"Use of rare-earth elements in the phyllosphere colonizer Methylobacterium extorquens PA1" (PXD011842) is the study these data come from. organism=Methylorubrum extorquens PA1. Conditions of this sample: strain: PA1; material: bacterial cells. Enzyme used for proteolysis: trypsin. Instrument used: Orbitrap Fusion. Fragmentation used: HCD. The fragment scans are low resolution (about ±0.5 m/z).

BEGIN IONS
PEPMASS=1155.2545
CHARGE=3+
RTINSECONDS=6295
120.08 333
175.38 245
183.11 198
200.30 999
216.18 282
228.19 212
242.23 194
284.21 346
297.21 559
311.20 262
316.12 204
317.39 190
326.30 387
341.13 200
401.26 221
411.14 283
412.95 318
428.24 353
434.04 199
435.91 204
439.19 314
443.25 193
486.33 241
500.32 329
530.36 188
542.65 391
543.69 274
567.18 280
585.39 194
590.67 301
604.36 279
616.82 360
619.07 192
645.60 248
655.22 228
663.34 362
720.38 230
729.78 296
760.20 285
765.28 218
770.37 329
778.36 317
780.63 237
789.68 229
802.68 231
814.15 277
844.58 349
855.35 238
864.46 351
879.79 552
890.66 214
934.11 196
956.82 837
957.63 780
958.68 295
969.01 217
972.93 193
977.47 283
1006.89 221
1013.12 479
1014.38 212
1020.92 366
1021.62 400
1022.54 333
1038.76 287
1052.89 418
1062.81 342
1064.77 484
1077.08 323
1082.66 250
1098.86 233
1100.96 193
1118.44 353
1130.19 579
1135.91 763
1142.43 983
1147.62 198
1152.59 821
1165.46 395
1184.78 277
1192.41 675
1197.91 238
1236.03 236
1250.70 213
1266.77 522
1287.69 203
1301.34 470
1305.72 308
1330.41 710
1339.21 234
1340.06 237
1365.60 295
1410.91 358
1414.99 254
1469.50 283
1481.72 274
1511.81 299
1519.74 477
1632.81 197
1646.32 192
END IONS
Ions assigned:
y20 2+: 1142.43
y17 2+: 956.82
y15 2+: 879.79
y27 3+: 1013.12
y18 2+: 1020.92
y10 2+: 616.82
y25 2+: 1410.91
b4: 428.24
b8: 864.46
imm F: 120.08
b4-NH3: 411.14
b10: 1082.66
y6: 780.63
b2-H2O: 183.11
y29 2+ or b15-NH3: 1632.81
Peptide matches: {"VTNITDYGAFVELEPGIEGLIHVSEMSWTKK": "probable"}
Modified residues: none
Chemical formula: C157H243N37O49S
Matched intensity: 18%
Bonds covered: 10 of 30
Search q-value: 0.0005
Source protein: 30S ribosomal protein S1 (rpsA, A0A1S1P200)
Species: Methylorubrum extorquens
Measured neutral mass: 3462.742 Da
Residues the ladder does not order: V1-I4, T5-D6, Y7-G8, A9-F10, E12-L13, P15-G16, I17-I21, H22-E25, M26-K31